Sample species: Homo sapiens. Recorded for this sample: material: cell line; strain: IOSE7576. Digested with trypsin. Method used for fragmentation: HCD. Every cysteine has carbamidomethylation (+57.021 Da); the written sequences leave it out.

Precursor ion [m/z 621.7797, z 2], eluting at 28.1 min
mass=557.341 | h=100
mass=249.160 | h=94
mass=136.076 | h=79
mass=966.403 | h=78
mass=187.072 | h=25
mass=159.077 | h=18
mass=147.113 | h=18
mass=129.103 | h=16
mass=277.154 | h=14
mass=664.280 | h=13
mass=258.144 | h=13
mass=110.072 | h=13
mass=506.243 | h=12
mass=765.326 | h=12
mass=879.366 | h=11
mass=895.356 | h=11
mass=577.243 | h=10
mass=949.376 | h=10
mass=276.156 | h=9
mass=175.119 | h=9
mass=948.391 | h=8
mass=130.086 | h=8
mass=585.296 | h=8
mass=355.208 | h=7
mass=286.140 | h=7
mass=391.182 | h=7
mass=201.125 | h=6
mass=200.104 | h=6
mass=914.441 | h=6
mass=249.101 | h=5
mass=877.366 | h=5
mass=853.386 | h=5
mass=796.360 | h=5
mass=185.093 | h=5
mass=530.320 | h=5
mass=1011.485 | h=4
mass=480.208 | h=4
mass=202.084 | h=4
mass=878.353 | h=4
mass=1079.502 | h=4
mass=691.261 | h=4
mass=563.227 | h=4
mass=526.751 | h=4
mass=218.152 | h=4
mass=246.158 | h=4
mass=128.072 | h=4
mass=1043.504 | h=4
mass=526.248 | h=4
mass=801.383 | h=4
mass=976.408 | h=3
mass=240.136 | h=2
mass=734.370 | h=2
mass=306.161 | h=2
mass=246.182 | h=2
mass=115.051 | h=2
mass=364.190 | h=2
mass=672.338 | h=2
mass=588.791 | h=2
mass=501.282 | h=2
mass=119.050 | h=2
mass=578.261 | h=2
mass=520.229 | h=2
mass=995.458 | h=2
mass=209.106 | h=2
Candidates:
- YISNTSGEDEK - 0.99
Elemental formula: C51H79N13O23; Monoisotopic mass: 1241.5412 Da; Mass error: +3.0 ppm; Share of listed intensity explained: 60%; Bond coverage: 9 of 10; Protein: Dystonin (DST, Q03001); Protein positions: 2315-2325; Protein's organism: Homo sapiens; Precursor neutral mass: 1241.545 Da
Fragment ions:
mass=557.341 | h=100 | label=?
mass=249.160 | h=94 | label=a2
mass=136.076 | h=79 | label=Imm-Y
mass=966.403 | h=78 | label=y9
mass=187.072 | h=25 | label=int GE
mass=159.077 | h=18 | label=int GE-CO
mass=147.113 | h=18 | label=y1
mass=129.103 | h=16 | label=y1-H2O
mass=277.154 | h=14 | label=b2
mass=664.280 | h=13 | label=y6
mass=258.144 | h=13 | label=y2-H2O
mass=110.072 | h=13 | label=?
mass=506.243 | h=12 | label=?
mass=765.326 | h=12 | label=y7
mass=879.366 | h=11 | label=y8
mass=895.356 | h=11 | label=?
mass=577.243 | h=10 | label=y5
mass=949.376 | h=10 | label=?
mass=276.156 | h=9 | label=y2
mass=175.119 | h=9 | label=?
mass=948.391 | h=8 | label=y9-H2O
mass=130.086 | h=8 | label=y1-NH3
mass=585.296 | h=8 | label=?
mass=355.208 | h=7 | label=?
mass=286.140 | h=7 | label=?
mass=391.182 | h=7 | label=y3
mass=201.125 | h=6 | label=int IS
mass=200.104 | h=6 | label=?
mass=914.441 | h=6 | label=?
mass=249.101 | h=5 | label=?
mass=877.366 | h=5 | label=?
mass=853.386 | h=5 | label=?
mass=796.360 | h=5 | label=?
mass=185.093 | h=5 | label=?
mass=530.320 | h=5 | label=?
mass=1011.485 | h=4 | label=?
mass=480.208 | h=4 | label=?
mass=202.084 | h=4 | label=int SN
mass=878.353 | h=4 | label=?
mass=1079.502 | h=4 | label=?
mass=691.261 | h=4 | label=?
mass=563.227 | h=4 | label=?
mass=526.751 | h=4 | label=?
mass=218.152 | h=4 | label=?
mass=246.158 | h=4 | label=?
mass=128.072 | h=4 | label=?
mass=1043.504 | h=4 | label=?
mass=526.248 | h=4 | label=?
mass=801.383 | h=4 | label=?
mass=976.408 | h=3 | label=?
mass=240.136 | h=2 | label=?
mass=734.370 | h=2 | label=?
mass=306.161 | h=2 | label=?
mass=246.182 | h=2 | label=?
mass=115.051 | h=2 | label=?
mass=364.190 | h=2 | label=b3
mass=672.338 | h=2 | label=?
mass=588.791 | h=2 | label=?
mass=501.282 | h=2 | label=?
mass=119.050 | h=2 | label=?
mass=578.261 | h=2 | label=?
mass=520.229 | h=2 | label=y4
mass=995.458 | h=2 | label=?
mass=209.106 | h=2 | label=?